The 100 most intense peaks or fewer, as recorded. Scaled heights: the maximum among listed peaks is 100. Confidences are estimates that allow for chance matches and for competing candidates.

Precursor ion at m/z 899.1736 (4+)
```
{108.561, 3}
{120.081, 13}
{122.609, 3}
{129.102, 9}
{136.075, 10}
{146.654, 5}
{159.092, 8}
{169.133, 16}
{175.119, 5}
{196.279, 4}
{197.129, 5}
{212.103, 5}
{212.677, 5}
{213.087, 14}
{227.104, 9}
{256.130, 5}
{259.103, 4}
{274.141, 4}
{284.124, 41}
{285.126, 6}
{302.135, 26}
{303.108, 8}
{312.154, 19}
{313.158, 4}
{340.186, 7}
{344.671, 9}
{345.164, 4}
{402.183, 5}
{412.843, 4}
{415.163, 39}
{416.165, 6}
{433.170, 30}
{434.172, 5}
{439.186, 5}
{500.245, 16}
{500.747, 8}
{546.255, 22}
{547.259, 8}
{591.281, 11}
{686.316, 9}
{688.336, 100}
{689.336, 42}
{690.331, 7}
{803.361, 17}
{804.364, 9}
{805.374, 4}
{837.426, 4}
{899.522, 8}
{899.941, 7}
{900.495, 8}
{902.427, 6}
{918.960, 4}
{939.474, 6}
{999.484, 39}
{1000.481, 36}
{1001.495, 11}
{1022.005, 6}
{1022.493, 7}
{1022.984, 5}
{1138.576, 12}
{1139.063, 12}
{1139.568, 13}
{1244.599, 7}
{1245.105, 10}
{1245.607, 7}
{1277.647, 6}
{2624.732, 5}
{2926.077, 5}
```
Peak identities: y7 = 688.336; y7+i = 689.336; b3-18 = 284.124; y10 = 999.484; b4-18 = 415.163; y10+i = 1000.481; b4 = 433.170; b3 = 302.135; b5 = 546.255; internal PVD = 312.154; y8 = 803.361; y10^2 = 500.245; internal PV-28 = 169.133; internal PD = 213.087; imm. F = 120.081; y20^2 = 1138.576; y6 = 591.281; y22^2+i = 1245.105; internal PE = 227.104; y7^2 = 344.671; y8+i = 804.364; y10^2+i = 500.747; internal C[Carbamidomethyl]AA = 303.108; imm. W = 159.092; b5+i = 547.259; y22^2 = 1244.599; y22^2+2i = 1245.607; internal PEI = 340.186; y9 = 902.427; b4-18+i = 416.165; b3-18+i = 285.126; internal PV = 197.129; internal NP = 212.103; b4+i = 434.172; internal PSA = 256.130; y1 = 175.119; y8^2 = 402.183; internal PVD+i = 313.158; a3 = 274.141; internal SGN = 259.103; y8+2i = 805.374
Putative peptide: [Formyl]-TATMLC[Carbamidomethyl]AASGNPDPEITWFKDFLPVDPSASNGR [0.40]
Measured neutral mass: 3592.665 Da

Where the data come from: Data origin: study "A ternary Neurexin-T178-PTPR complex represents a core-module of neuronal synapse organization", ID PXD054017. Organisms in this study: Mus musculus and Rattus norvegicus. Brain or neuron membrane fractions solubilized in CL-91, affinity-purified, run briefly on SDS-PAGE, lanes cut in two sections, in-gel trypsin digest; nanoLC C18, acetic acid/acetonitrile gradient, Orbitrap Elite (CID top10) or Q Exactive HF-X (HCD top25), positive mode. Cleavage enzyme: trypsin.